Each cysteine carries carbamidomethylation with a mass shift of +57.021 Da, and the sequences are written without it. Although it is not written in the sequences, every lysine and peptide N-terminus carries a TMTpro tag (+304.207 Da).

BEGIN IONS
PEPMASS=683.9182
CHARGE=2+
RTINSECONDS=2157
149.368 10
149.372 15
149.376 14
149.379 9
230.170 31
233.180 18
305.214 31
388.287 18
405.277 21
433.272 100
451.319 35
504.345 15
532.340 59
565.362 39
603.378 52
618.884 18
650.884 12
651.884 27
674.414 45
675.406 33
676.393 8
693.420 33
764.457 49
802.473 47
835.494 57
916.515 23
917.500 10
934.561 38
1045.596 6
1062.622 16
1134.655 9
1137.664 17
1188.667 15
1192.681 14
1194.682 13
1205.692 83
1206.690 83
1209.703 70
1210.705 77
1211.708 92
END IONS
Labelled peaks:
y1 +K	451.319
y2 +N	565.362
y3 +Q	693.420
y4 +A	764.457
y5 +A	835.494
y6 +V	934.561
b1 +Q	433.272
b2 +V	532.340
b3 +A	603.378
b4 +A	674.414
b5 +Q	802.473
b6 +N	916.515
y3-NH3	676.393
a1	405.277
a2	504.345
p-NH3^2+	675.406
whole tag	305.214
What it could be:
- QVAAQNK [99%]
Elemental formula: C47[13C]14H105N13[15N]4O17 | Calculated mass: 1365.8225 Da | Error: -0.5 ppm | Intensity explained: 50% | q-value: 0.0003 | Species: Homo sapiens | Precursor neutral mass: 1365.822 Da

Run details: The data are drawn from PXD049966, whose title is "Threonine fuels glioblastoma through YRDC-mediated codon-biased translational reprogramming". Sample: Homo sapiens. The study asks how threonine and the tRNA t6A-modifying enzyme YRDC support elevated translation in glioblastoma stem cells. Proteomes of patient-derived glioblastoma stem cells grown in control or threonine-altered medium were compared using multiplexed TMTpro labelling. Conditions of this sample: strain: GSC456; material: glioblastoma stem cells; health: glioblastoma; fraction: 04. Protease used: trypsin. Instrument used: Orbitrap Fusion Lumos. Fragmentation used: HCD.